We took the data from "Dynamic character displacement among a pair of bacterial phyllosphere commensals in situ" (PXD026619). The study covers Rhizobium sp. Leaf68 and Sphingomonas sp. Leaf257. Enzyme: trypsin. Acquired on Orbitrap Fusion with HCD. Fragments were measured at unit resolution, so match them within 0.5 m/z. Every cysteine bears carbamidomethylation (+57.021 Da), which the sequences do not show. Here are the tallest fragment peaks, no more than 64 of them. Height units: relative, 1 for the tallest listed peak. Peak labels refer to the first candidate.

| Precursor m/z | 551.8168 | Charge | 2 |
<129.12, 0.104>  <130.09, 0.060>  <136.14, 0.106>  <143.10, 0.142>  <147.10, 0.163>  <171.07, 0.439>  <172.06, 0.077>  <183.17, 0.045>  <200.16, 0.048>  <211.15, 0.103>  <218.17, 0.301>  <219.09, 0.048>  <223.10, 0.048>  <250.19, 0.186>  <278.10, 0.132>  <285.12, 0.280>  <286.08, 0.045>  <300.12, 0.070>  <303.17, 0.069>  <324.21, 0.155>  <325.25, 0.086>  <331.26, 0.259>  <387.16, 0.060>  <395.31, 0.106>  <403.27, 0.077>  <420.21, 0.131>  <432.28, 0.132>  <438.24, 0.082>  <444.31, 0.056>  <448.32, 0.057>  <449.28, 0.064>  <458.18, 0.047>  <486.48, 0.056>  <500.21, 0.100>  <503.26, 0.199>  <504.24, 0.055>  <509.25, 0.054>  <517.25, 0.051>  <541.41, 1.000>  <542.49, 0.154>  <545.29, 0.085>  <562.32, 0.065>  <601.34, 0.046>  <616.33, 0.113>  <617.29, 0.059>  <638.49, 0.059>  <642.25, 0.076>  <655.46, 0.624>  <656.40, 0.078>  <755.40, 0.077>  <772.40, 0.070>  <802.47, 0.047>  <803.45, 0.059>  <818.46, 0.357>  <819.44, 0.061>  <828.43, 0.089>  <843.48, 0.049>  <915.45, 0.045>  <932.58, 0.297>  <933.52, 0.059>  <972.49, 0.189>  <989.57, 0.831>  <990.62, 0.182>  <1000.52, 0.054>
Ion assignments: y1-18 129.12, imm. Y 136.14, a2 143.10, y1 147.10, b2 171.07, y2-18 200.16, y2 218.17, b3 285.12, y3 331.26, a4 420.21, y4 444.31, b4 448.32, y5 541.41, y5 13C 542.49, b5-17 545.29, b5 562.32, y6-17 638.49, b6-17 642.25, y6 655.46, y6 13C 656.40, b7-17 755.40, b7 772.40, y7 818.46, y7 13C 819.44, y8-17 915.45, y8 932.58, y8 13C 933.52, y9-17 972.49, y9 989.57, y9 13C 990.62
Putative peptide: IGNYNPLLAK, confident
Modifications: none | Chemical formula: C51H83N13O14 | Calculated monoisotopic mass: 1101.6182 Da | Mass error: +0.7 ppm | Observed mass: 1101.619 Da | Order not fixed by the main ion series: none